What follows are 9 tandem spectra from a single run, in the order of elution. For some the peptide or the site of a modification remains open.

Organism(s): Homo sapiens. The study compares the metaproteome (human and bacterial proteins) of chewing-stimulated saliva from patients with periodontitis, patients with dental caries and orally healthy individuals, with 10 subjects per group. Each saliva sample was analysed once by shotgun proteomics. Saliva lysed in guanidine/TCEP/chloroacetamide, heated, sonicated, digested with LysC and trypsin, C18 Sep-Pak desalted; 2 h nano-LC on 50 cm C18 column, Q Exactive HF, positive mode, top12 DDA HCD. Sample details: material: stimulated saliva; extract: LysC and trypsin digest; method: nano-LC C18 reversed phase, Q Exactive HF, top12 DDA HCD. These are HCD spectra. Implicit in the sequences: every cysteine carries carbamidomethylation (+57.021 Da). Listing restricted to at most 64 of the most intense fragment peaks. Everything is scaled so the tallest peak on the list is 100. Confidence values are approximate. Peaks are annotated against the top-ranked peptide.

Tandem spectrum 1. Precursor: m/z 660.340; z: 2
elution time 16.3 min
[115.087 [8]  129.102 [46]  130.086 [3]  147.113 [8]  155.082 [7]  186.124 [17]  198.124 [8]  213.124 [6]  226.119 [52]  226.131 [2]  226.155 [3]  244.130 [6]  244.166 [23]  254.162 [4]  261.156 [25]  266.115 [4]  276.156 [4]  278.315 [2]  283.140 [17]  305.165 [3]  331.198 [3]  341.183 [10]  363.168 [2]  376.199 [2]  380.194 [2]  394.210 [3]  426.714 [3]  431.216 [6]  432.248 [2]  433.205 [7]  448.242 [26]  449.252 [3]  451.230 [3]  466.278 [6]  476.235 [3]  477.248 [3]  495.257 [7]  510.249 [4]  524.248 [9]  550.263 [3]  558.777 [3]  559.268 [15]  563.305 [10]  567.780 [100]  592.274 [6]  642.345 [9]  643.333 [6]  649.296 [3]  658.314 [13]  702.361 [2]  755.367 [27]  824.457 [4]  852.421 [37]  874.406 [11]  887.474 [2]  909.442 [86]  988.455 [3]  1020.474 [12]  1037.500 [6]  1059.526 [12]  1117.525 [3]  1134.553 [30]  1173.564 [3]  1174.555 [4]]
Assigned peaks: 147.113 y1 +K; 261.156 y2 +N; 433.205 y4 +GD; 658.314 y6 +PQ; 755.367 y7 +P; 852.421 y8 +P; 426.714 y8(2+); 909.442 y9 +G; 1037.500 y10 +Q; 1134.553 y11 +P; 567.780 y11(2+); 186.124 b2 +GK; 887.474 b9; 1059.526 b11 +GD; 1173.564 b12 +N; 129.102 y1-H2O; 130.086 y1-NH3; 244.130 y2-NH3; 1020.474 y10-NH3; 510.249 y10-H2O(2+); 1117.525 y11-NH3; 558.777 y11-H2O(2+); 559.268 y11-NH3(2+); 394.210 b4-NH3; 451.230 b5-NH3; 155.082 int GP; 198.124 int PQ-CO; 226.119 int PQ; 226.155 int KP; 283.140 int PQG; 380.194 int PQGP; 477.248 int PQGPP; 592.274 int PPPQGD
Top hit: GKPQGPPPQGDNK (99%)
Elemental formula: C56H90N18O19

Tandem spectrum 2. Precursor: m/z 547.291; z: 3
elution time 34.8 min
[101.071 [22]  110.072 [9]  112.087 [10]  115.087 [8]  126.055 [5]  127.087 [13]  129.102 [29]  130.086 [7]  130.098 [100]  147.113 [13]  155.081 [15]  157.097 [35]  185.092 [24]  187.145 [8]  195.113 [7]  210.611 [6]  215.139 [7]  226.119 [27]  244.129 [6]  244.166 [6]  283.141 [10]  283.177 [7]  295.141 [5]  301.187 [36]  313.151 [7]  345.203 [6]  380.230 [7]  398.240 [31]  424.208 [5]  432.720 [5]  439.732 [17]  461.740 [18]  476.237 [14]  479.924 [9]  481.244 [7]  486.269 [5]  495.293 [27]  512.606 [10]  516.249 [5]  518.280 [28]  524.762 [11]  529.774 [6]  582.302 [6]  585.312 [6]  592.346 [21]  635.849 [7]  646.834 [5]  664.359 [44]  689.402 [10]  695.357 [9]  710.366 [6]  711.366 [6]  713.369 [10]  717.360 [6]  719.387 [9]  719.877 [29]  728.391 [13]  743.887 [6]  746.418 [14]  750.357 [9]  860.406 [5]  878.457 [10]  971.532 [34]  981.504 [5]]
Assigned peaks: 147.113 y1 +K; 301.187 y3 +PG; 398.240 y4 +P; 495.293 y5 +P; 592.346 y6 +P; 689.402 y7 +P; 345.203 y7(2+); 746.418 y8 +G; 971.532 y10 +PQ; 486.269 y10(2+); 635.849 y13(2+) +GNK; 664.359 y14(2+) +G; 728.391 y15(2+) +Q; 518.280 y16(3+) +P; 185.092 b2 +SP; 313.151 b3 +Q; 476.237 b10(2+); 524.762 b11(2+) +P; 129.102 y1-H2O; 130.086 y1-NH3; 283.177 y3-H2O; 380.230 y4-H2O; 719.877 y15-NH3(2+); 295.141 b3-H2O; 516.249 b11-NH3(2+); 157.097 a2; 127.087 int GP-CO; 155.081 int GP; 195.113 int PP; 226.119 int PQ; 283.141 int PQG; 582.302 int PQGGNK; 101.071 Imm-Q
Top hit: SPQGGNKPQGPPPPPGK (99%)
Elemental formula: C72H114N22O22

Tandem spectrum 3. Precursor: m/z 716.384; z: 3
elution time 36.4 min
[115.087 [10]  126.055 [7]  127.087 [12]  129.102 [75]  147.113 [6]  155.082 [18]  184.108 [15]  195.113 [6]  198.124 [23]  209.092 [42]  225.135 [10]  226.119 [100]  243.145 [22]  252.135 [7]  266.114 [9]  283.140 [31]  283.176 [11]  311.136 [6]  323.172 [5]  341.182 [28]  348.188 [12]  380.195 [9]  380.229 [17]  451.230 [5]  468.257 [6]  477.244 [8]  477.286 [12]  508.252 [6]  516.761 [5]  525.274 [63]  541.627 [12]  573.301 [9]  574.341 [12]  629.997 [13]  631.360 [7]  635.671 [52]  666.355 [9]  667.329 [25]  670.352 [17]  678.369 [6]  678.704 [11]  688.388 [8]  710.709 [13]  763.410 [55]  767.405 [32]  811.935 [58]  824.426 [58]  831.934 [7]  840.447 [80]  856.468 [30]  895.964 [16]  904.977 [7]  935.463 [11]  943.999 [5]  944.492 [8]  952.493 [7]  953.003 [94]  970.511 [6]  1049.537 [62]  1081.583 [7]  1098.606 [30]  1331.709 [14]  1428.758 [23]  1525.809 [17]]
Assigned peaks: 147.113 y1 +K; 348.188 y4 +GGS; 573.301 y6 +PQ; 670.352 y7 +P; 767.405 y8 +P; 824.426 y9 +G; 952.493 y10 +Q; 1049.537 y11 +P; 1331.709 y14 +PGK; 666.355 y14(2+); 1428.758 y15 +P; 1525.809 y16 +P; 763.410 y16(2+); 811.935 y17(2+) +P; 840.447 y18(2+) +G; 953.003 y20(2+) +PQ; 635.671 y20(3+); 678.369 y21(3+) +K; 243.145 b2 +NK; 468.257 b4 +PQ; 525.274 b5 +G; 970.511 b10; 1098.606 b11 +K; 129.102 y1-H2O; 935.463 y10-NH3; 516.761 y11-NH3(2+); 831.934 y18-NH3(2+); 895.964 y19-NH3(2+); 943.999 y20-H2O(2+); 944.492 y20-NH3(2+); 225.135 b2-H2O; 226.119 b2-NH3; 323.172 b3-NH3; 451.230 b4-NH3; 508.252 b5-NH3; 477.244 b10-NH3(2+); 1081.583 b11-NH3; 710.709 p-NH3(3+); 127.087 int GP-CO; 155.082 int GP; 195.113 int PP; 252.135 int GPP; 283.140 int PQG; 283.176 int PGK; 380.195 int PQGP; 380.229 int PPGK; 477.286 int PPPGK; 678.704 y21(3+) isotope
Top hit: NKPQGPPPPGKPQGPPPQGGSK (99%)
Elemental formula: C95H151N29O28

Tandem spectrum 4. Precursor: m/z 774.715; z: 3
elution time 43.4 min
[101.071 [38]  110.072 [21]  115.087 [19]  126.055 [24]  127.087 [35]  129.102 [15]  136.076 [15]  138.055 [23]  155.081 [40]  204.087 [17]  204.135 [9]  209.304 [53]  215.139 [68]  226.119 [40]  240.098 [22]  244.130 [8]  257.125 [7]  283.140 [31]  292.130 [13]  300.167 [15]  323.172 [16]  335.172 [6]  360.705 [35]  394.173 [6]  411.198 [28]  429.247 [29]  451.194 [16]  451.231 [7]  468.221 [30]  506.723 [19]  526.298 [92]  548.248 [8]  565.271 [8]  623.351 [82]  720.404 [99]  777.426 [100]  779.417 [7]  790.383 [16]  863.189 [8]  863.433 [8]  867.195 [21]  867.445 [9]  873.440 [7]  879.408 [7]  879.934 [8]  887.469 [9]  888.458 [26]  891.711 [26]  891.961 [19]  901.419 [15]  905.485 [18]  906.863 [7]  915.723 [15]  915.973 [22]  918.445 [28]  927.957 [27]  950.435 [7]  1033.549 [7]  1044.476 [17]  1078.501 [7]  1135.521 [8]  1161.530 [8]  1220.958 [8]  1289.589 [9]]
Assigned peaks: 204.135 y2 +GK; 429.247 y4 +PQ; 526.298 y5 +P; 623.351 y6 +P; 720.404 y7 +P; 360.705 y7(2+); 777.426 y8 +G; 905.485 y9 +Q; 1033.549 y10 +Q; 927.957 y18(2+); 155.081 b2 +GP; 283.140 b3 +Q; 411.198 b4 +Q; 468.221 b5 +G; 565.271 b6 +P; 790.383 b8 +PQ; 918.445 b9 +Q; 1161.530 b12 +GGQ[Deamidated]; 1289.589 b13 +Q; 129.102 y1-H2O; 888.458 y9-NH3; 394.173 b4-NH3; 451.194 b5-NH3; 548.248 b6-NH3; 901.419 b9-NH3; 127.087 a2; 226.119 int PQ; 257.125 int QQ; 323.172 int PPQ; 451.231 int PPQQ; 101.071 Imm-Q
Top hit: GPQQGPPQQGGQ[Deamidated]QQQGPPPPQGK (80%); alternatively GPQQGPPQQGGQQ[Deamidated]QQGPPPPQGK (15%); alternatively GPQQGPPQQ[Deamidated]GGQQQQGPPPPQGK (5%)
Too few site-determining ions to place the modification firmly.

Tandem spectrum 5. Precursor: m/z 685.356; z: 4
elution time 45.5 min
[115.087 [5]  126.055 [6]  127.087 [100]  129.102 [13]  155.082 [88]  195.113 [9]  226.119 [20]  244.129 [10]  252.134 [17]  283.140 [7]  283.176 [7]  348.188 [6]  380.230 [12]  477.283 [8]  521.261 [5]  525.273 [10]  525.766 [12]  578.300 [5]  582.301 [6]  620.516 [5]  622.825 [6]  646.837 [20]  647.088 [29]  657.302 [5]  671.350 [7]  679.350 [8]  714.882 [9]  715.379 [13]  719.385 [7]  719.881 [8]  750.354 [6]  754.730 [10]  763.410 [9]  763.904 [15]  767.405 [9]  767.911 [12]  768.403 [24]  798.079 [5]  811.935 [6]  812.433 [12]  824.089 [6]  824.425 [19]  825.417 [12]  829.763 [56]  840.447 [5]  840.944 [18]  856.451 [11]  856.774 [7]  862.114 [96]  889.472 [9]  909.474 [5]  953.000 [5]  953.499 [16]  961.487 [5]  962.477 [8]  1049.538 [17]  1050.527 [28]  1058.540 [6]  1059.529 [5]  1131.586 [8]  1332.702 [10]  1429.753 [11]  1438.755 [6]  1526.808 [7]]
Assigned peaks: 348.188 y4; 767.405 y8; 824.425 y9 +G; 1050.527 y11 +PQ[Deamidated]; 525.766 y11(2+); 1332.702 y14 +PGK; 1429.753 y15 +P; 715.379 y15(2+); 1526.808 y16 +P; 763.904 y16(2+); 812.433 y17(2+) +P; 840.944 y18(2+) +G; 953.499 y20(2+) +PQ; 1131.586 y24(2+); 754.730 y24(3+); 829.763 y26(3+) +PQ; 862.114 y27(3+) +P; 646.837 y27(4+); 155.082 b2 +GP; 252.134 b3 +P; 1058.540 b11; 129.102 y1-H2O; 521.261 b11-NH3(2+); 127.087 a2; 195.113 int PP; 226.119 int PQ; 283.140 int PQG; 283.176 int PGK; 380.230 int PPGK; 477.283 int PPPGK; 582.301 int PQGGNK; 647.088 y27(4+) isotope
Top hit: GPPPQGGNKPQGPPPPGKPQ[Deamidated]GPPPQGGSK (80%); alternatively GPPPQGGNKPQGPPPPGKPQGPPPQ[Deamidated]GGSK (5%)
Too few site-determining ions to place the modification firmly.

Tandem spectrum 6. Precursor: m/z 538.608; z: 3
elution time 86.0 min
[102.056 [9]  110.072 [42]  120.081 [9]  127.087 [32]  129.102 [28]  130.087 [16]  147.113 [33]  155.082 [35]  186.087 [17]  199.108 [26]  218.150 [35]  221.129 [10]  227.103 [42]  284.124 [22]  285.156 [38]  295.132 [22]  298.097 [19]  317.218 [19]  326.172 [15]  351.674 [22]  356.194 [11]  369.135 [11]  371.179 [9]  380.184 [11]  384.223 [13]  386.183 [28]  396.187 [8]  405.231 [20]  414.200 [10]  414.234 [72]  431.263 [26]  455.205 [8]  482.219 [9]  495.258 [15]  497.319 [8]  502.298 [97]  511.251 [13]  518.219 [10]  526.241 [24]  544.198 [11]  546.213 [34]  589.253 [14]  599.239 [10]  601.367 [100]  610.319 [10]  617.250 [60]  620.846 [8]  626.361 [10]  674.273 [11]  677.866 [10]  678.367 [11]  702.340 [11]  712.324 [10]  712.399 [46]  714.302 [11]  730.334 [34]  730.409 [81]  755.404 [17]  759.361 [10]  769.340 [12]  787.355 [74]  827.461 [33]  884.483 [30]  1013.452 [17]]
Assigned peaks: 147.113 y1 +K; 218.150 y2 +A; 317.218 y3 +V; 431.263 y4 +N; 502.298 y5 +A; 601.367 y6 +V; 730.409 y7 +E; 827.461 y8 +P; 414.234 y8(2+); 884.483 y9 +G; 386.183 b3 +TFH; 546.213 b4 +C; 617.250 b5 +A; 730.334 b6 +L; 787.355 b7 +G; 1013.452 b9 +PE; 129.102 y1-H2O; 130.087 y1-NH3; 712.399 y7-H2O; 405.231 y8-H2O(2+); 599.239 b5-H2O; 712.324 b6-H2O; 769.340 b7-H2O; 221.129 a2; 518.219 a4; 589.253 a5; 702.340 a6; 759.361 a7; 127.087 int GP-CO; 155.082 int GP; 186.087 int AN; 199.108 int PE-CO; 227.103 int PE; 284.124 int GPE; 285.156 int VAN; 298.097 int HC; 326.172 int PEV; 356.194 int ANVA; 369.135 int HCA; 384.223 int VANV; 414.200 int EVAN; 482.219 int HCAL; 511.251 int PEVAN; 610.319 int PEVANV; 102.056 Imm-E; 110.072 Imm-H; 120.081 Imm-F
Top hit: TFHCALGPEVANVAK (99%)
Elemental formula: C71H112N20O21S

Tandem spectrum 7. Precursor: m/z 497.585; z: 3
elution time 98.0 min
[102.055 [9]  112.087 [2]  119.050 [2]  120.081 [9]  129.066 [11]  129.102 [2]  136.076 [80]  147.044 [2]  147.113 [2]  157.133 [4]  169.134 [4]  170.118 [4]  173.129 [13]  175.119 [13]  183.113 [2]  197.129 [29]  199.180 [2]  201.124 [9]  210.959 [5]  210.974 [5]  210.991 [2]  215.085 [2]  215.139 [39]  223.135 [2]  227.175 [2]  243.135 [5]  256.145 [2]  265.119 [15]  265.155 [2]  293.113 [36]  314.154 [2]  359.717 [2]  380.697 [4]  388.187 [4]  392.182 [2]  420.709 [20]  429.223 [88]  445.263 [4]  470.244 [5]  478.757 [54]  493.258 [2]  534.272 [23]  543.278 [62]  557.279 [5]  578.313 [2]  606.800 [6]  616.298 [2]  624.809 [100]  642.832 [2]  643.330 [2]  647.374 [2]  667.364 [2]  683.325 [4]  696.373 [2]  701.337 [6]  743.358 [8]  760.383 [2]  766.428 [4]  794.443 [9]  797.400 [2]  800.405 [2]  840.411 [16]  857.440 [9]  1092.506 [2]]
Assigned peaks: 175.119 y1 +R; 445.263 y3 +NR; 223.135 y3(2+); 760.383 y5 +WE; 380.697 y5(2+); 857.440 y6 +P; 429.223 y6(2+); 478.757 y7(2+) +V; 543.278 y8(2+) +E; 624.809 y9(2+) +Y; 243.135 b2 +EI; 557.279 y4-NH3; 743.358 y5-NH3; 840.411 y6-NH3; 420.709 y6-NH3(2+); 470.244 y7-NH3(2+); 534.272 y8-H2O(2+); 388.187 b3-H2O; 616.298 b5-H2O; 102.055 a1; 215.139 a2; 169.134 int VP-CO; 197.129 int VP; 265.119 int YE-CO; 293.113 int YE; 392.182 int YEV; 683.325 int PWENR; 112.087 Imm-R-NH3; 136.076 Imm-Y
Top hit: EIYEVPWENRR (99%)
Elemental formula: C67H99N19O20

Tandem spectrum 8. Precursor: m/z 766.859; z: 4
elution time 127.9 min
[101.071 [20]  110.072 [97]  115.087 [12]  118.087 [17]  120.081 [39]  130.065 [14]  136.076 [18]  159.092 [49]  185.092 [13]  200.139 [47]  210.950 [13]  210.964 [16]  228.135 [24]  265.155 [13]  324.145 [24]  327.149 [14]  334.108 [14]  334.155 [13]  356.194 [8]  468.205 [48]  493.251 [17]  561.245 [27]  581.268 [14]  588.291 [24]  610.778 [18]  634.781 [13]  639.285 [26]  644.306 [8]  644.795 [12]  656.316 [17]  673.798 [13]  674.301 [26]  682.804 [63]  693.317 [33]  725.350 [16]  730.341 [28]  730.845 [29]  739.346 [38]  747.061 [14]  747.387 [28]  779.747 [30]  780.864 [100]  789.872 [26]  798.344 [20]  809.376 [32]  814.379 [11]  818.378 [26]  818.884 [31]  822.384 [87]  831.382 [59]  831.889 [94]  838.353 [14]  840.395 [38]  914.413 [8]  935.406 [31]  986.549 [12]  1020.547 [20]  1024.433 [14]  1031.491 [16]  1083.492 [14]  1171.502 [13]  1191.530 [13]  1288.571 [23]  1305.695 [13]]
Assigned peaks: 118.087 y1 +V; 265.155 y2 +F; 588.291 y4 +HW; 1031.491 y8; 1191.530 y9 +C; 1288.571 y10 +P; 644.795 y10(2+); 693.317 y11(2+) +P; 228.135 b2 +NL; 356.194 b3 +Q; 493.251 b4 +H; 656.316 b5 +Y; 1083.492 b8 +YTY; 610.778 b9(2+) +H; 639.285 b10(2+) +G; 682.804 b11(2+) +S; 739.346 b12(2+) +L; 789.872 b13(2+) +T; 840.395 b14(2+) +T; 914.413 y16-NH3(2+); 673.798 b11-H2O(2+); 730.341 b12-H2O(2+); 780.864 b13-H2O(2+); 831.382 b14-H2O(2+); 831.889 b14-NH3(2+); 200.139 a2; 324.145 int HW; 334.155 int WF; 101.071 Imm-Q; 110.072 Imm-H; 120.081 Imm-F; 136.076 Imm-Y; 159.092 Imm-W; 730.845 b12-H2O(2+) isotope
Top hit: NLQHYYTYHGSLTTPPCTENVHWFV (99%)
Elemental formula: C141H194N36O40S

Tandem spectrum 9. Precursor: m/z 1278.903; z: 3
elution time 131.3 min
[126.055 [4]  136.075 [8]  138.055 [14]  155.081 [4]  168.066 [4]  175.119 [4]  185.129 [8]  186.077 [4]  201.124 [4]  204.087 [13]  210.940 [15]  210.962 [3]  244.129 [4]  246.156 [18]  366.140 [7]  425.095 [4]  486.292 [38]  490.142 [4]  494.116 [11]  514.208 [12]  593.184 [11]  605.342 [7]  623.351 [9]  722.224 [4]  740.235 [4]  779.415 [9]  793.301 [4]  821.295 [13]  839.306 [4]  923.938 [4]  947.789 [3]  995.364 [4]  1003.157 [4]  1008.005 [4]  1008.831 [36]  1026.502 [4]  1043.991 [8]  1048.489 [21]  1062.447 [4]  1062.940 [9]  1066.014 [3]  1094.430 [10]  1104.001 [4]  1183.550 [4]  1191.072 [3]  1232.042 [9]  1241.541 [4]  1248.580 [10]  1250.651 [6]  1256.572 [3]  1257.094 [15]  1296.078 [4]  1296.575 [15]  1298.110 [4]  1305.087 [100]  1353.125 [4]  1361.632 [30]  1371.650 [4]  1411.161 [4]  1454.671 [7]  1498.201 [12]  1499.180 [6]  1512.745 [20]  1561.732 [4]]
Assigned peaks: 486.292 y4; 623.351 y5 +H; 1026.502 y9; 1561.732 y14; 1048.489 y18(2+); 1256.572 y22(2+); 1305.087 y23(2+) +P; 1361.632 y24(2+) +L; 1411.161 y25(2+) +V; 1454.671 y26(2+) +S; 1498.201 y27(2+) +S; 605.342 y5-H2O; 1104.001 y19-NH3(2+); 1296.078 y23-H2O(2+); 1296.575 y23-NH3(2+); 1353.125 y24-NH3(2+); 155.081 int PG; 244.129 int TAA; 514.208 int PGCAQ; 136.075 Imm-Y
Top hit: LCGCYSVSSVLPGCAQPWNHGETFTCTAAHPELK (90%)
Elemental formula: C165H248N46O52S4